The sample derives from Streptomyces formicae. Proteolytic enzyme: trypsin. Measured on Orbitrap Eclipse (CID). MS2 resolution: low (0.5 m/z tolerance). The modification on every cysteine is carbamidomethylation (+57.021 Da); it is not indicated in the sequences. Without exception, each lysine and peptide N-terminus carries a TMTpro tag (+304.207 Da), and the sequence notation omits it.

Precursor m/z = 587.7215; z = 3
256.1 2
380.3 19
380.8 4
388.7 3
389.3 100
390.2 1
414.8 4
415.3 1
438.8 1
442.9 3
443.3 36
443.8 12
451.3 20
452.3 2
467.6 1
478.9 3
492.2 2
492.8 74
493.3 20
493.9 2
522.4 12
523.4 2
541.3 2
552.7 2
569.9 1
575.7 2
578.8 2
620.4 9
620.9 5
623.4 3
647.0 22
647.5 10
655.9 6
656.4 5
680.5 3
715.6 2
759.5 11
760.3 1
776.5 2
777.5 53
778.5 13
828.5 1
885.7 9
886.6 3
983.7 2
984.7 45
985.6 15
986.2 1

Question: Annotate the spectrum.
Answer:
y1 +K: 451.3
y2 +A: 522.4
y3 +T: 623.4
y4 +G: 680.5
y5 +P: 777.5
y5++: 389.3
b4: 715.6
b6 +LG: 885.7
b6++: 443.3
b7 +V: 984.7
b7++: 492.8
b8++ +P: 541.3
b10++ +GT: 620.4
b11++ +A: 655.9
y5-H2O: 759.5
b11-H2O++: 647.0
y1 13C: 452.3
y2 13C: 523.4
y5-H2O 13C: 760.3
y5 13C: 778.5
b6 13C: 886.6
b7 13C: 985.6

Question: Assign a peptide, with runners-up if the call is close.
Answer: ALLLLGVPGTAK
Probability: 99%

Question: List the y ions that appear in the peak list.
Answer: y1, y2, y3, y4 and y5.